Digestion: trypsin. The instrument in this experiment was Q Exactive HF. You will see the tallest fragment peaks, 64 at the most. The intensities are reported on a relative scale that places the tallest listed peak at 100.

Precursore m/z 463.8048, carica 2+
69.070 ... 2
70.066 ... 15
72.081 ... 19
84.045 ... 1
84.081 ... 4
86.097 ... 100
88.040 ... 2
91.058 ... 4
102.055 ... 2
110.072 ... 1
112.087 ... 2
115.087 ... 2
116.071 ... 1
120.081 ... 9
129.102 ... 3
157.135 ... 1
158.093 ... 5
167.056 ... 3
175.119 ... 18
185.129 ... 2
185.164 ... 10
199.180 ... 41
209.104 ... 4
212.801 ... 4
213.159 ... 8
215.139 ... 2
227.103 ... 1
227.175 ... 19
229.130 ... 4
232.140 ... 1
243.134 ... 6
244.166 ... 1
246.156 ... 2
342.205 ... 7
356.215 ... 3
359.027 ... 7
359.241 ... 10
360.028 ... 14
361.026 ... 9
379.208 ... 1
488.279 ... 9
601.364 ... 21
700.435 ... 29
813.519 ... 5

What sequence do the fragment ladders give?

For the precursor at m/z 463.8048 in charge state 2+, the neutral mass is 925.595 Da.

y series, C-terminal end first, starting from the mass of water plus a proton (19.018):
y1 175.119: +156.101 = R
y2 246.156: +71.037 = A
y3 359.241: +113.085 = L/I
y4 488.279: +129.038 = E
y5 601.364: +113.085 = L/I
y6 700.435: +99.071 = V
y7 813.519: +113.084 = L/I
Taking the last y ion from MH+ leaves 113.08 = L/I

The matching peptide is ILVLELAR; 925.596 Da is its calculated mass. The steps do not tell L from I, so the letters chosen there are not shown by the ladders.

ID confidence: 0.99
Peaks accounted for:
72.081 → imm V
84.045 → imm E-H2O
86.097 → imm L/I
102.055 → imm E
112.087 → imm R-NH3
157.135 → internal LA-CO
158.093 → y1-NH3+
175.119 → y1+
185.129 → internal LA
185.164 → internal LV-CO
199.180 → a2+
213.159 → internal LV
215.139 → internal LE-CO
227.175 → b2+
229.130 → y2-NH3+
243.134 → internal LE
246.156 → y2+
342.205 → y6-NH3++
356.215 → internal LEL
359.241 → y3+
488.279 → y4+
601.364 → y5+
700.435 → y6+
813.519 → y7+